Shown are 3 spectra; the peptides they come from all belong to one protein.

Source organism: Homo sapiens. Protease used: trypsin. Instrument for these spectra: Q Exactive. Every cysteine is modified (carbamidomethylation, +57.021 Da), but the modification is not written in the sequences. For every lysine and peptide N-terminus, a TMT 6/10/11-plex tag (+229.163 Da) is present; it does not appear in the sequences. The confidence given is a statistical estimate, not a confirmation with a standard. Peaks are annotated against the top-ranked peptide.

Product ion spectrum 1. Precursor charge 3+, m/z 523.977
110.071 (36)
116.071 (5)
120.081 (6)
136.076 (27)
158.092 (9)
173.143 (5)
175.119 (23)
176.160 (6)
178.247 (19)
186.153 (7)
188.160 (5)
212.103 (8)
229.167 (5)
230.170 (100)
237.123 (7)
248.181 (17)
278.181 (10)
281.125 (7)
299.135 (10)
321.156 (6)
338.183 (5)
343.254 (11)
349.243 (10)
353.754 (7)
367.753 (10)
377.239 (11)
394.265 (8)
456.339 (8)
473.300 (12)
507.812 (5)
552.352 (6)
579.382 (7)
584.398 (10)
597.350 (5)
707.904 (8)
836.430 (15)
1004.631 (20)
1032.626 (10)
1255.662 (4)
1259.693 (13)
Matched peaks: 175.12 -> y1 +R, 338.18 -> y2 +Y, 836.43 -> y7, 597.35 -> y8^2 +K, 377.24 -> b1 +F, 367.75 -> b2^2 +K, 473.30 -> b4^2 +PN, 1032.63 -> b5 +S, 158.09 -> y1-NH3, 321.16 -> y2-NH3, 507.81 -> b5-H2O^2, 349.24 -> a1, 1004.63 -> a5, 281.13 -> int(PNS-H2O), 299.14 -> int(PNS), 120.08 -> immonium F, 136.08 -> immonium Y, 230.17 -> whole tag
Hits:
- FKPNSVTYR (99%)

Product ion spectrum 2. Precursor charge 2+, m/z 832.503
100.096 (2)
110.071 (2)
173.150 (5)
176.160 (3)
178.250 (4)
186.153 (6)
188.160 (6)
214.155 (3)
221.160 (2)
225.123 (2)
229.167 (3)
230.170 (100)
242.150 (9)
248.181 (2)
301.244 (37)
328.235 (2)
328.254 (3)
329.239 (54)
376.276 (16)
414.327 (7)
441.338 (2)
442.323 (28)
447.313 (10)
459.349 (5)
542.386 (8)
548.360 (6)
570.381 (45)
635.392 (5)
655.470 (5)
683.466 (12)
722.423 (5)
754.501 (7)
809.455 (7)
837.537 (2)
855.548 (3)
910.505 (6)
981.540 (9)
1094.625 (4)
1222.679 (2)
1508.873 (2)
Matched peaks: 376.28 -> y1 +K, 447.31 -> y2 +A, 548.36 -> y3 +T, 635.39 -> y4 +S, 722.42 -> y5 +S, 809.46 -> y6 +S, 910.51 -> y7 +T, 981.54 -> y8 +A, 1094.63 -> y9 +I, 1222.68 -> y10 +Q, 329.24 -> b1 +V, 442.32 -> b2 +I, 570.38 -> b3 +Q, 683.47 -> b4 +I, 754.50 -> b5 +A, 855.55 -> b6 +T, 837.54 -> b6-H2O, 301.24 -> a1, 414.33 -> a2, 542.39 -> a3, 655.47 -> a4, 214.16 -> int(IQ-CO), 242.15 -> int(IQ), 230.17 -> whole tag
Hits:
- VIQIATSSSTAK (99%)

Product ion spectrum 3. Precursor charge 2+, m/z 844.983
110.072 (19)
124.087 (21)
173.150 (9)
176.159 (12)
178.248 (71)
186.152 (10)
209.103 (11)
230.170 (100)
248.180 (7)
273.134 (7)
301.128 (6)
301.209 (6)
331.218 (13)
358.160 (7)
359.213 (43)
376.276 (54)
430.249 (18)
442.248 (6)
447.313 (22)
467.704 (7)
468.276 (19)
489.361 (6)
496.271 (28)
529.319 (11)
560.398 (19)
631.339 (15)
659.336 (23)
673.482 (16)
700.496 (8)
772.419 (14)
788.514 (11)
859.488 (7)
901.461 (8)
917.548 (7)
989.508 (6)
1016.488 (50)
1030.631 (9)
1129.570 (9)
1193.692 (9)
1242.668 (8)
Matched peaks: 376.28 -> y1 +K, 447.31 -> y2 +A, 560.40 -> y3 +L, 673.48 -> y4 +I, 788.51 -> y5 +D, 917.55 -> y6 +E, 1030.63 -> y7 +L, 1193.69 -> y8 +Y, 359.21 -> b1 +E, 496.27 -> b2 +H, 659.34 -> b3 +Y, 772.42 -> b4 +L, 901.46 -> b5 +E, 1016.49 -> b6 +D, 1129.57 -> b7 +I, 1242.67 -> b8 +L, 331.22 -> a1, 468.28 -> a2, 631.34 -> a3, 273.13 -> int(HY-CO), 301.13 -> int(HY), 358.16 -> int(LED), 110.07 -> immonium H, 230.17 -> whole tag
Hits:
- EHYLEDILAK (99%)

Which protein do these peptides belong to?
ATP-dependent RNA helicase DHX30 (DHX30, Q7L2E3).

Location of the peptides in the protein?
VIQIATSSSTAK (252-263), EHYLEDILAK (620-629), FKPNSVTYR (1041-1049).

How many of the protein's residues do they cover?
Of the 1194 residues in the protein, the peptides cover 31, or 3%.